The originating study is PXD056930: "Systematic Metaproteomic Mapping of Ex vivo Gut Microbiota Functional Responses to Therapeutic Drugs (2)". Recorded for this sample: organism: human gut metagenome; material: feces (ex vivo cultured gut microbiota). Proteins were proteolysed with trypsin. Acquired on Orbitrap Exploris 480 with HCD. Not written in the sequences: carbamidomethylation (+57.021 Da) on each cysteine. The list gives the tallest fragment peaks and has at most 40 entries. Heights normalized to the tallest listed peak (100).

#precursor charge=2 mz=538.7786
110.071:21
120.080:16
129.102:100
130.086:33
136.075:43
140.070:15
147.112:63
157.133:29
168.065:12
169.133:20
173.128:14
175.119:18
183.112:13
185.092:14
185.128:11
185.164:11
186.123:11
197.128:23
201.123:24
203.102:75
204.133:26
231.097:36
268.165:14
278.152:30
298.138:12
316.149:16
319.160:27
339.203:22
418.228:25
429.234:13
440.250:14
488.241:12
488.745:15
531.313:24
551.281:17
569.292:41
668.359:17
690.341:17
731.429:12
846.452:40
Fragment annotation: 129.102 -> y1-H2O; 130.086 -> y1-NH3; 147.112 -> y1; 186.123 -> y2-H2O; 203.102 -> a2; 204.133 -> y2; 231.097 -> b2; 298.138 -> internal DSI-H2O; 316.149 -> internal DSI; 319.160 -> y3; 418.228 -> y4; 429.234 -> internal DSII; 531.313 -> y5; 731.429 -> y7; 846.452 -> y8
Peptide call: TEDSIIVDGK
Confidence: 0.80
Runners-up: TEDSLIVDGK 0.20